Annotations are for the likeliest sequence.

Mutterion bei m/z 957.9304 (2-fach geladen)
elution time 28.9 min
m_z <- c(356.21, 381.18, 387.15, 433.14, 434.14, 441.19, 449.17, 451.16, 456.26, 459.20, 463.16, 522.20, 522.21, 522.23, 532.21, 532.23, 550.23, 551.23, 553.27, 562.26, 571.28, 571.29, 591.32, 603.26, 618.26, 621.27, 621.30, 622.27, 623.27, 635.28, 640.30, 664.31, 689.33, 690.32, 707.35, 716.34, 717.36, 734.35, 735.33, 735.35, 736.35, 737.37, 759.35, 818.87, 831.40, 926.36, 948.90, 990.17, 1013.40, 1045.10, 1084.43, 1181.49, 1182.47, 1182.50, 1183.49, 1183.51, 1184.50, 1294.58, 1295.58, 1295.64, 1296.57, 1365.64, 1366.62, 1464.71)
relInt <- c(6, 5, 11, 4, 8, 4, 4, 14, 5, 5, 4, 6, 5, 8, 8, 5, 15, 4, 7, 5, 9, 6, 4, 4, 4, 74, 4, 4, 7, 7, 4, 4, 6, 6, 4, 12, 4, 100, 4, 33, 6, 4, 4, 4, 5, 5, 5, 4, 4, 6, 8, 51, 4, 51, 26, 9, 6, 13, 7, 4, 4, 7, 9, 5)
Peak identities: {"y3+ +YAK": 381.18, "y8+": 926.36, "y9+ +S": 1013.40, "y10+ +A": 1084.43, "y11+ +P": 1181.49, "y11++": 591.32, "y12+ +L": 1294.58, "y13+ +A": 1365.64, "y14+ +V": 1464.71, "y16++ +TA": 818.87, "b4+": 451.16, "b5+ +V": 550.23, "b6+ +A": 621.27, "b7+ +L": 734.35, "b8+ +P": 831.40, "b4-H2O+": 433.14, "b4-NH3+": 434.14, "b5-H2O+": 532.21, "b6-H2O+": 603.26, "b7-H2O+": 716.34, "a5+": 522.23, "parent-H2O++": 948.90, "b5+ isotope": 551.23, "b7+ isotope": 735.33, "y11+ isotope": 1182.47, "y12+ isotope": 1295.58}
Ranking:
* YDTAVALPASGDDEEYAK (99%)
Calculated mass: 1913.8531 Da; Mass error: -3.6 ppm; Share of listed intensity explained: 56%; Protein: Oxygen-evolving enhancer protein 1, chloroplastic (PSBO, P46483)

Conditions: Sampled organism(s): Euglena gracilis. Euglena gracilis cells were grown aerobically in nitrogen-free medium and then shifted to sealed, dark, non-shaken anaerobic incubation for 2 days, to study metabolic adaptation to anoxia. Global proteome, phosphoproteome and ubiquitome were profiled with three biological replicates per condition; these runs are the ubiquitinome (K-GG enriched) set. Sample conditions: strain: NIES-48; material: cells; treatment: aerobic; medium: nitrogen-free modified Cramer-Myers medium pH 3.5; extract: K-epsilon-GG ubiquitin remnant peptide enrichment; method: timsTOF HT, 60 min gradient, DDA. Protease used: trypsin. Fragment m/z values are accurate only to about 0.5.